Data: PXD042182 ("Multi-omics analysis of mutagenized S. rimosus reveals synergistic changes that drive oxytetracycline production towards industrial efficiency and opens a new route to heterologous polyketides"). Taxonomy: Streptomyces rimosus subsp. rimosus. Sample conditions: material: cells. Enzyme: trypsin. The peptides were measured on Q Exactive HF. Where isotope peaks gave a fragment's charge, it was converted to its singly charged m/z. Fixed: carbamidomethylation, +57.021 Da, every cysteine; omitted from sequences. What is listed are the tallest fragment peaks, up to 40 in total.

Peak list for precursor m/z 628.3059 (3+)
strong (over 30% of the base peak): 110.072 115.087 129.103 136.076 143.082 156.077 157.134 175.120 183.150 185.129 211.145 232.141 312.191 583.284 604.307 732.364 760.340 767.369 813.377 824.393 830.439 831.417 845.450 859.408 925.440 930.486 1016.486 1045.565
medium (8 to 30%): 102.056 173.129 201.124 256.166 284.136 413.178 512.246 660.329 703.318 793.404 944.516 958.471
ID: NRPYGDGVVTGYGTVDGR
Est. probability: 0.99
Theoretical neutral mass: 1881.8969 Da | Share of listed intensity explained: 45% | Source protein: Propionyl-CoA carboxylase beta chain 5 (accD2, A0ABY3Z0A5) | Taxon: Streptomyces rimosus | Order not shown by the fragments: N1-D6, G13-D16
Annotated peaks: b8 (859.408); b7 (760.340); immonium Y (136.076); y9 (925.440); y6 (604.307); a8 (831.417); y2 (232.141); y8 (824.393); y1 (175.120); y7 (767.369); a9 (930.486); int GVV (256.166); b6 (703.318); b9 (958.471)